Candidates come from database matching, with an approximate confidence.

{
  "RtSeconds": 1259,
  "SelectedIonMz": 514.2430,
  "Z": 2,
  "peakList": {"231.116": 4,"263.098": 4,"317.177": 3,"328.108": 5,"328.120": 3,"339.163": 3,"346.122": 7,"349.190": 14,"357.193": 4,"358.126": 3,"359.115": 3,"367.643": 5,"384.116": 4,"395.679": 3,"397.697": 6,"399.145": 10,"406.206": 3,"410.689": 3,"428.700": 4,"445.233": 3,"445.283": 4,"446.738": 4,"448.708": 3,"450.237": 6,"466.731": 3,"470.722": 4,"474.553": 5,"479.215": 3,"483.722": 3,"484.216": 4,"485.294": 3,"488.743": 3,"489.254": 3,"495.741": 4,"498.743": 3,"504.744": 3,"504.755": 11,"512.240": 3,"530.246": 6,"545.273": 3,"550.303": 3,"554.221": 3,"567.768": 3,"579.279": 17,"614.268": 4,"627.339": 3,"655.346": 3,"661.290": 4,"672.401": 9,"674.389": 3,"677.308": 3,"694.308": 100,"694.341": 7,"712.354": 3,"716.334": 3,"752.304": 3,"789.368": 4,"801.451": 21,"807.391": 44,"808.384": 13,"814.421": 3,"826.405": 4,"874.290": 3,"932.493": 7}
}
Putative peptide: GYIDETAMK
Reliability: very high, 99%
Elemental formula: C44H70N10O16S | Calculated monoisotopic mass: 1026.4692 Da | Precursor mass error: +2.2 ppm | Protein's organism: Brucella abortus | Measured neutral mass: 1026.471 Da | Order not fixed by the main ion series: G1-Y2, A7-K9
Marked peaks: 349.19 is y3, 450.24 is y4, 579.28 is y5, 694.31 is y6, 807.39 is y7, 346.12 is DET internal

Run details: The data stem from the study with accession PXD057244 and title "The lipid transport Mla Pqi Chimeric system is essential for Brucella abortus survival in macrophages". The sample under study is from Brucella abortus. Conditions of this sample: material: cell lysate; extract: Strep-tag affinity pull-down of MpcA (MagStrep XT beads). Digest: trypsin. Source instrument: timsTOF Pro.